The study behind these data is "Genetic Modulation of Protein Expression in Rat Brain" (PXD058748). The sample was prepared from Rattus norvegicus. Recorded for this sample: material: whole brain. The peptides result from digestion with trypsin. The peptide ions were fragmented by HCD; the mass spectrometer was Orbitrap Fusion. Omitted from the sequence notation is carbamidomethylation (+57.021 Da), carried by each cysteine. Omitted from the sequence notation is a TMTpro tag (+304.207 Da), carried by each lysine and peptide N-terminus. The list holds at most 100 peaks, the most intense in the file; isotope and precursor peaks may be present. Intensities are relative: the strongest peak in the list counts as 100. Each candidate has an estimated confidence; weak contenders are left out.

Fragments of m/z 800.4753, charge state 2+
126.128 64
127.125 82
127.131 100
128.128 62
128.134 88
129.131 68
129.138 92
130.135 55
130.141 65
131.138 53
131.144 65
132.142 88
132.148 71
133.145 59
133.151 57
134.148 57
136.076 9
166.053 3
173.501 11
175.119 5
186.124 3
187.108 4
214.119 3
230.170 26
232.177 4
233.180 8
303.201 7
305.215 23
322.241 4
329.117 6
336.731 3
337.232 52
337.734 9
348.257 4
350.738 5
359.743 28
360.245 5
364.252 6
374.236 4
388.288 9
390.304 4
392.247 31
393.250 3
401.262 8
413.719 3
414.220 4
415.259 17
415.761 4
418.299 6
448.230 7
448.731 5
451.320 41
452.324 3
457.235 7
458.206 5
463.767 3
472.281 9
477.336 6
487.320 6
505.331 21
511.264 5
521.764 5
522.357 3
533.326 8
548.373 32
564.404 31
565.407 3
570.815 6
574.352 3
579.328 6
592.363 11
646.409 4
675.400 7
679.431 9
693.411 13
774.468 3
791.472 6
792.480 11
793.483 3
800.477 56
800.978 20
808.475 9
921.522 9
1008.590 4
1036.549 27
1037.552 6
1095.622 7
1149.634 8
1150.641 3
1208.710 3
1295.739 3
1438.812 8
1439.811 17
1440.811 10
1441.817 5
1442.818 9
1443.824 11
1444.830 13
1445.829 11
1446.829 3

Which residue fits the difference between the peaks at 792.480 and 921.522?
The interval measures 129.042 and matches glutamate (E), residue mass 129.043.

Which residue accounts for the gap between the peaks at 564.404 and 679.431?
A difference of 115.027 is observed; it matches aspartate (D), residue mass 115.027.

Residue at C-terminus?
Lysine (K)

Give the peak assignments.
| m/z | ion |
|---|---|
| 127.13 | reporter |
| 129.14 | reporter |
| 128.13 | reporter |
| 132.14 | reporter |
| 127.13 | reporter |
| 132.15 | reporter |
| 129.13 | reporter |
| 130.14 | reporter |
| 131.14 | reporter |
| 126.13 | reporter |
| 128.13 | reporter |
| 133.15 | reporter |
| 133.15 | reporter |
| 134.15 | reporter |
| 800.48 | p++ |
| 130.14 | reporter |
| 131.14 | reporter |
| 451.32 | y1 |
| 564.40 | y2 |
| 392.25 | b1 |
| 1036.55 | b7 |
| 305.22 | whole tag |
| 505.33 | b2 |
| 800.98 | p++ 13C |
| 693.41 | b4 |
| 792.48 | b5 |
| 592.36 | b3 |
| 808.48 | y4 |
| 921.52 | b6 |
| 679.43 | y3 |
| 1149.63 | b8 |
| 1095.62 | y7 |
| 675.40 | b4-H2O |
| 1037.55 | b7 13C |
| 364.25 | a1 |
| 477.34 | a2 |
| 487.32 | b2-H2O |
| 791.47 | p-H2O++ |
| 1008.59 | y6 |
| 565.41 | y2 13C |
| 393.25 | b1 13C |
| 574.35 | b3-H2O |
| 452.32 | y1 13C |
| 1208.71 | y8 |
| 1150.64 | b8 13C |
| 774.47 | b5-H2O |
| 793.48 | b5 13C |

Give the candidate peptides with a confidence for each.
1) SLSTVEDLK: firm

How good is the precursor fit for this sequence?
A theoretical m/z of 800.4761 puts the error at -1.0 ppm.